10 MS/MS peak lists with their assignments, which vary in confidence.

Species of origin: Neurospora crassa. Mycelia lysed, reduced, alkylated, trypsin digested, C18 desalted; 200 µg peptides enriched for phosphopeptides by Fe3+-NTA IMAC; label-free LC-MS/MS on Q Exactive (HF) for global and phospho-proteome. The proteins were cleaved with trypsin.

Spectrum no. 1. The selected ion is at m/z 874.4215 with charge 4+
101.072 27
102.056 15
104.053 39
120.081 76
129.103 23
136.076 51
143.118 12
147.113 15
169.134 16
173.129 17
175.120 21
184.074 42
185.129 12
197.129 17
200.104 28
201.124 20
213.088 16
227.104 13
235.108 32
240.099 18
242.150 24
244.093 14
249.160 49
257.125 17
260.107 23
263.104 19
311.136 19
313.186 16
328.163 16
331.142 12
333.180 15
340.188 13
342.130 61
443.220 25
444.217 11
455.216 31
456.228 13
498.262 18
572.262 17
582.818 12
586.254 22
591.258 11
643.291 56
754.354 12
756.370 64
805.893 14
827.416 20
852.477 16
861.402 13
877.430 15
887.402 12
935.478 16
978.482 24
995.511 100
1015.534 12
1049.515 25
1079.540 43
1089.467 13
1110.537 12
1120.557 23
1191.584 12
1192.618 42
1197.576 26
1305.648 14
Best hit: DPEIMGIMSDPVMQAILQQAQSDPAALAEHMR as its M+1 isotope [85%]
Matched intensity: 45%
Cleavages seen: 15 of 31
Precursor neutral mass: 3493.657 Da (M+1 peak)
Peak assignments: y9 at 995.511, b7 at 756.370, b3 at 342.130, y5 at 643.291, imm(M) at 104.053, b4 at 455.216, imm(Q) at 101.072, y11 at 1197.576, y3 at 443.220, y9-NH3 at 978.482, b5 at 586.254, y1 at 175.120, y7 at 827.416, y9++ at 498.262, y4 at 572.262, internal QQA at 328.163, b2 at 213.088, internal QAI at 313.186, imm(E) at 102.056, b10 at 1089.467, internal PVMQ at 456.228, internal PEI at 340.188, internal MQA at 331.142, b8 at 887.402, y14-NH3++ at 754.354, y10 at 1110.537

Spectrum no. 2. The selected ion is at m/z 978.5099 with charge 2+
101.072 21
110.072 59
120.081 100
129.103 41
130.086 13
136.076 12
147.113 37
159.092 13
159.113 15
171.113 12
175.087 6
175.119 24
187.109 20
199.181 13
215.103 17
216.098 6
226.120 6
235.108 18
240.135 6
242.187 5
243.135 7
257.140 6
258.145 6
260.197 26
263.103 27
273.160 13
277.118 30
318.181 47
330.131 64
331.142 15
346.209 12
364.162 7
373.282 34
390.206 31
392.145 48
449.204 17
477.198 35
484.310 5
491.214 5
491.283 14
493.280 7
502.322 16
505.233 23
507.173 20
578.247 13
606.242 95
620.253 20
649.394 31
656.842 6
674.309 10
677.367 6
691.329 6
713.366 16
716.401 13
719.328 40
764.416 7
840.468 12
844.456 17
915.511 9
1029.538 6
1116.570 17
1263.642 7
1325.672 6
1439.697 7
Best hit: IGFVPEHFSTPIHFAQK as its M+1 isotope [85%]
Matched intensity: 29%
Cleavages seen: 7 of 16
Precursor neutral mass: 1955.005 Da (M+1 peak)
Peak assignments: imm(F) at 120.081, imm(H) at 110.072, b3 at 318.181, y1-H2O at 129.103, y1 at 147.113, imm(Q) at 101.072, y1-NH3 at 130.086, y7 at 840.468, y3 at 346.209, b2 at 171.113, y4 at 493.280, internal PEH at 364.162, y2-NH3 at 258.145, y11++ at 656.842

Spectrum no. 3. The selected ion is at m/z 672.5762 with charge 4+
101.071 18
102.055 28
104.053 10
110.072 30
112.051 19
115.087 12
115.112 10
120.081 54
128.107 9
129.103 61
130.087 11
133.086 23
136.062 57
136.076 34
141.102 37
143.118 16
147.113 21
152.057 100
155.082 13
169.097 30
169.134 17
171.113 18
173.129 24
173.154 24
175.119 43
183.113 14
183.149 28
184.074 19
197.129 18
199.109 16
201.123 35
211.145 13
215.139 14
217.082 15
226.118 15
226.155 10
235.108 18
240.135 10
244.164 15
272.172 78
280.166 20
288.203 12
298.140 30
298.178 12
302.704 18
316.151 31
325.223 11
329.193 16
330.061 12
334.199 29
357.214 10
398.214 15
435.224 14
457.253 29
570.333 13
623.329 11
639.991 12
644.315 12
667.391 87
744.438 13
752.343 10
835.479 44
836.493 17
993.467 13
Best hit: VTDFPTEDDRPSLPVT[Phospho]PAPIQGPR as its M+2 isotope [40%]; alternatively VTDFPTEDDRPS[Phospho]LPVTPAPIQGPR as its M+2 isotope [30%]; alternatively VTDFPT[Phospho]EDDRPSLPVTPAPIQGPR as its M+2 isotope [20%]
Precursor neutral mass: 2686.276 Da (M+2 peak)
Peak assignments (top candidate): y6 at 667.391, y2 at 272.172, imm(F) at 120.081, y8 at 835.479, y1 at 175.119, b2 at 201.123, b3 at 316.151, b3-H2O at 298.140, y6++ at 334.199, y4 at 457.253, imm(E) at 102.055, a2 at 173.129, internal PSL-H2O at 280.166, imm(Q) at 101.071, y3 at 329.193, b2-H2O at 183.113, y5 at 570.333, internal PSL at 298.178

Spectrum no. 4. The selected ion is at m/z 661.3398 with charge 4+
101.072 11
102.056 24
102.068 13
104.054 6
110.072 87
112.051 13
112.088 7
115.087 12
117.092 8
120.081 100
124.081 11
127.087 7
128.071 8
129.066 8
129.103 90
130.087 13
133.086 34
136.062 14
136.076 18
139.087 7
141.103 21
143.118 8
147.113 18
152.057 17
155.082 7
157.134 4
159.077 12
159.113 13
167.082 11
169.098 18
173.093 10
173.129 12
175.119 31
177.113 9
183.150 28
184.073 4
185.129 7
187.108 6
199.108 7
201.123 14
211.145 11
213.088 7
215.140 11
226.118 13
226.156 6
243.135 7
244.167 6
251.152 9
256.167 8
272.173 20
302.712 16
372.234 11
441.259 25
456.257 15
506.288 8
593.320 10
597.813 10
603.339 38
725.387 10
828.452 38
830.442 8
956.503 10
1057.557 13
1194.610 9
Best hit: SRKS[Phospho]PPSATSIAAIHTQPQPPHPR as its M+1 isotope [70%]; alternatively S[Phospho]RKSPPSATSIAAIHTQPQPPHPR as its M+1 isotope [5%]; alternatively SRKSPPSATS[Phospho]IAAIHTQPQPPHPR as its M+1 isotope [5%]
Precursor neutral mass: 2641.330 Da (M+1 peak)
Peak assignments (top candidate): imm(H) at 110.072, y7 at 828.452, y5 at 603.339, y1 at 175.119, b4-H3PO4 at 441.259, y2 at 272.173, y9 at 1057.557, imm(Q) at 101.072, b3 at 372.234, y8 at 956.503, y10++ at 597.813, y13++ at 725.387, y10 at 1194.610, y4 at 506.288, internal IAA at 256.167, imm(R-NH3) at 112.088

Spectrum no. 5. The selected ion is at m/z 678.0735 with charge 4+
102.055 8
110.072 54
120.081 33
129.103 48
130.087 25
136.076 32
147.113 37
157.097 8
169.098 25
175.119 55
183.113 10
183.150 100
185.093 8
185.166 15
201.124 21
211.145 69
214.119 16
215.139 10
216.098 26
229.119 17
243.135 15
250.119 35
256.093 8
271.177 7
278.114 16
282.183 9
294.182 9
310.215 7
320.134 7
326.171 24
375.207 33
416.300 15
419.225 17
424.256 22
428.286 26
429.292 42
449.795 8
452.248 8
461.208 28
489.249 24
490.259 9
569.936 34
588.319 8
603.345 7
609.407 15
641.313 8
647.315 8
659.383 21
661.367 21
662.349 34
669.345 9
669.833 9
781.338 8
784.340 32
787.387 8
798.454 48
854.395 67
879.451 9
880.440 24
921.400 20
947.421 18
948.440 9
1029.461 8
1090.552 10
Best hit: LDPLVNYGEPGSHAHSIHGSSGFSDK as its M+1 isotope [85%]
Matched intensity: 38%
Cleavages seen: 8 of 25
Precursor neutral mass: 2708.265 Da (M+1 peak)
Peak assignments: y17++ at 854.395, imm(H) at 110.072, y1-H2O at 129.103, y1 at 147.113, y17+++ at 569.936, imm(F) at 120.081, y8 at 784.340, imm(Y) at 136.076, y9++ at 461.208, y1-NH3 at 130.087, b3 at 326.171, internal PLVN at 424.256, a2 at 201.124, y9 at 921.400, y19++ at 947.421, b2 at 229.119, b23+++ at 787.387, imm(E) at 102.055, internal PLV at 310.215

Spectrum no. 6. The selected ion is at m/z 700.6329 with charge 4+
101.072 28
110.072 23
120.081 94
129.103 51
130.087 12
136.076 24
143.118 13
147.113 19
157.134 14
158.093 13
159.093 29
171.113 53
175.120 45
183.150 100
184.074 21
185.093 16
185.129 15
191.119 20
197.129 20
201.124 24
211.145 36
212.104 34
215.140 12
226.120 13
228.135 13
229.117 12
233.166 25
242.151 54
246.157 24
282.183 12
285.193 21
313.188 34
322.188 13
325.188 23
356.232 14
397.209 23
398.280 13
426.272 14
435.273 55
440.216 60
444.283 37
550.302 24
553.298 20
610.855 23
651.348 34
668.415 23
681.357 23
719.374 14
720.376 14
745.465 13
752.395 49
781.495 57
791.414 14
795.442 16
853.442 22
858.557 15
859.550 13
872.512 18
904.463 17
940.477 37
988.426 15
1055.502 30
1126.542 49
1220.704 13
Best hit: LGAAINKIPNLDIQPIADSTTTDLFR as its M+2 isotope [90%]; alternatively LGAAINKIPNLDIQ[Deamidated]PIADSTTTDLFR as its M+1 isotope [5%]
Matched intensity: 72%
Cleavages seen: 17 of 25
Precursor neutral mass: 2798.502 Da (M+2 peak)
Peak assignments (top candidate): internal IP-CO at 183.150, imm(F) at 120.081, internal PNLD at 440.216, b8 at 781.495, y3 at 435.273, b3 at 242.151, b2 at 171.113, y6 at 752.395, y10 at 1126.542, y1 at 175.120, y8 at 940.477, internal IP at 211.145, b4 at 313.188, y5 at 651.348, internal PN at 212.104, y9 at 1055.502, imm(Q) at 101.072, internal LD-CO at 201.124, y4 at 550.302, b7 at 668.415, internal IPN at 325.188, b12++ at 610.855, internal PNLDIQ at 681.357, internal PIAD at 397.209, y7 at 853.442, a4 at 285.193, internal PNLDI at 553.298, internal AI at 185.129, internal INK at 356.232, b5 at 426.272, internal AI-CO at 157.134, y1-NH3 at 158.093, internal QP at 226.120, internal IN at 228.135, a5 at 398.280, b12 at 1220.704, a2 at 143.118, y2 at 322.188, internal PIA at 282.183, internal LD at 229.117

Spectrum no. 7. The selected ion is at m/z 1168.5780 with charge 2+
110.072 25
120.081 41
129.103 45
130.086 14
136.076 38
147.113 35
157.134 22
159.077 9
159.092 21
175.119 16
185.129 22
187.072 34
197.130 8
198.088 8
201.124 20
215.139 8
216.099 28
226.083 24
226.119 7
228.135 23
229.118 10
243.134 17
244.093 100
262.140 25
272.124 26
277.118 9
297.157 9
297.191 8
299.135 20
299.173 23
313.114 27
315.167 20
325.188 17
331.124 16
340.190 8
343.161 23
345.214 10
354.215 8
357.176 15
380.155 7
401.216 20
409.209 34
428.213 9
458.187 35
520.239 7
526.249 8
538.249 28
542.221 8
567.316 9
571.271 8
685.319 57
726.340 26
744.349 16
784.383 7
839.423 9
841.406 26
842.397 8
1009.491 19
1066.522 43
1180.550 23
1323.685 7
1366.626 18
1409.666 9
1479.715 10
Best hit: AINESQTILWNGPAGVFEFDK [99%]
Matched intensity: 68%
Cleavages seen: 16 of 20
Precursor neutral mass: 2335.141 Da
Peak assignments: internal NE at 244.093, y5 at 685.319, y1-H2O at 129.103, y10 at 1066.522, imm(F) at 120.081, y1 at 147.113, y3 at 409.209, internal SQ at 216.099, y4 at 538.249, internal NES-H2O at 313.114, b7-H2O at 726.340, y7 at 841.406, y2 at 262.140, internal NE-H2O at 226.083, internal IN at 228.135, b3 at 299.173, y11 at 1180.550, a2 at 157.134, b2 at 185.129, imm(W) at 159.092, y9 at 1009.491, y12 at 1366.626, internal PAGV at 325.188, internal NES at 331.124, b7 at 744.349, internal INE at 357.176, y1-NH3 at 130.086, y13 at 1479.715, b8-H2O at 839.423, internal FE at 277.118, b4 at 428.213, internal SQ-H2O at 198.088, internal TI at 215.139, internal TI-H2O at 197.130, y6 at 784.383, internal GPA at 226.119, y4-H2O at 520.239

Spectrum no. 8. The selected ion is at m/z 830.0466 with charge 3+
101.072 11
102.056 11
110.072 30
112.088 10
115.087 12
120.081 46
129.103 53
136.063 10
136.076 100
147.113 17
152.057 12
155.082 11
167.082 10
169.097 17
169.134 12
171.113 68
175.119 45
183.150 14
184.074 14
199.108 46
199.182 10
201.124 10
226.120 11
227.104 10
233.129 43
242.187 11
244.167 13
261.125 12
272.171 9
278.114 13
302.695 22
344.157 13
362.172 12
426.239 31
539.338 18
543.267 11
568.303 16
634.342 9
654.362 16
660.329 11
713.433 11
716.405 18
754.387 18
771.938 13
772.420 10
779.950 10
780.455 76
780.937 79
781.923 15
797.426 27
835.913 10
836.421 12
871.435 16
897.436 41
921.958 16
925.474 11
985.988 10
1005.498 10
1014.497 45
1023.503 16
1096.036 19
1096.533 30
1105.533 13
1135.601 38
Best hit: TPYGGATAYGGIGSRT[Phospho]PAWHSGSR as its M+1 isotope [75%]; alternatively TPYGGATAYGGIGS[Phospho]RTPAWHSGSR as its M+1 isotope [15%]
Precursor neutral mass: 2487.118 Da (M+1 peak)
Peak assignments (top candidate): imm(Y) at 136.076, a2 at 171.113, b2 at 199.108, y21-H3PO4++ at 1014.497, y1 at 175.119, y8 at 897.436, y22-H3PO4++ iso1 at 1096.533, imm(H) at 110.072, y22-H3PO4++ at 1096.036, y15-H3PO4++ at 754.387, y18-H3PO4++ at 921.958, y17-H3PO4++ at 871.435, internal YGG at 278.114, b3 at 362.172, y16-H3PO4++ iso1 at 836.421, y5 at 543.267, imm(R-NH3) at 112.088, y20-H3PO4++ at 985.988, y16-H3PO4++ at 835.913

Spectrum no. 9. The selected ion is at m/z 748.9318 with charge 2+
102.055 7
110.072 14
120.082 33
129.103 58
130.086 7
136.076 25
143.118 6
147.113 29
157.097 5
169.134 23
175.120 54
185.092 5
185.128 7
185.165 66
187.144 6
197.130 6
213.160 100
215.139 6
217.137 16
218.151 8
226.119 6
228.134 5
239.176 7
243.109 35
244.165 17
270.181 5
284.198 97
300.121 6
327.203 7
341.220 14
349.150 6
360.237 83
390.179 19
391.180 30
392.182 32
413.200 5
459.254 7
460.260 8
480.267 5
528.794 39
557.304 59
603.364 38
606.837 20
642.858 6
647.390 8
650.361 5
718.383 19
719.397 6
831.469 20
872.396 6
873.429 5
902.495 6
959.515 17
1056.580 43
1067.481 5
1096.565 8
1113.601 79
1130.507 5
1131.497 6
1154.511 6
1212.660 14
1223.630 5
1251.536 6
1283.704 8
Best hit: VLAVGPGALDKDGKR as its M+1 isotope [99%]
Matched intensity: 67%
Cleavages seen: 11 of 14
Precursor neutral mass: 1495.849 Da (M+1 peak)
Peak assignments: b2 at 213.160, b3 at 284.198, y3 at 360.237, y11 at 1113.601, a2 at 185.165, y11++ at 557.304, internal VG-CO at 129.103, y1 at 175.120, y10 at 1056.580, y10++ at 528.794, y5 at 603.364, y12++ at 606.837, y7 at 831.469, y6 at 718.383, y9 at 959.515, internal LAVG at 341.220, y12 at 1212.660, b8-H2O at 647.390, y13 at 1283.704, y11-NH3 at 1096.565, internal LA at 185.128, y8 at 902.495, internal PGA at 226.119, y9++ at 480.267, internal AVG at 228.134, internal VG at 157.097

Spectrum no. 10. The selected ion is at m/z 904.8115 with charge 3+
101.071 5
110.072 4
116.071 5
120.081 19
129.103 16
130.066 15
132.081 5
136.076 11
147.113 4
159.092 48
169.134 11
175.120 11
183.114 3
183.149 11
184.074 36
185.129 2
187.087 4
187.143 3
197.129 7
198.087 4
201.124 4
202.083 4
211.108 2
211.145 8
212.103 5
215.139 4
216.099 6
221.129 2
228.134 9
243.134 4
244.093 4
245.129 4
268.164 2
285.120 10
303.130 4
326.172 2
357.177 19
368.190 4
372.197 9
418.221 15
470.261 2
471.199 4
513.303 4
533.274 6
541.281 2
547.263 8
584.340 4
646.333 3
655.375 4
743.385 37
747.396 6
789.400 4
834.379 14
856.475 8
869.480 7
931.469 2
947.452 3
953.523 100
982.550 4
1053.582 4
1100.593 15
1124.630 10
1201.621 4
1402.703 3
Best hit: INELKQE[Methyl]IAAWSNTFPLPVEGWR [80%]; alternatively INELK[Methyl]QEIAAWSNTFPLPVEGWR [10%]
Precursor neutral mass: 2711.413 Da
Peak assignments (top candidate): y8 at 953.523, imm(W) at 159.092, y6 at 743.385, internal SN-H2O at 184.074, b3 at 357.177, imm(F) at 120.081, y9 at 1100.593, y3 at 418.221, internal PV-CO at 169.134, internal PL-CO at 183.149, y1 at 175.120, internal SNT-H2O at 285.120, b10 at 1124.630, b2 at 228.134, y6++ at 372.197, internal PL at 211.145, y7 at 856.475, y4 at 547.263, internal PV at 197.129, b7 at 869.480, internal NT at 216.099, b13-H2O++ at 747.396, imm(Q) at 101.071, internal SNT at 303.130, internal NT-H2O at 198.087, internal SN at 202.083, internal LKQE[Methyl] at 513.303, internal EL at 243.134, b9 at 1053.582, y10 at 1201.621, internal NE at 244.093, internal EL-CO at 215.139, b8 at 982.550, internal FP at 245.129, y12 at 1402.703, y5 at 646.333, internal PVE at 326.172, b4 at 470.261, b2-NH3 at 211.108, internal IA at 185.129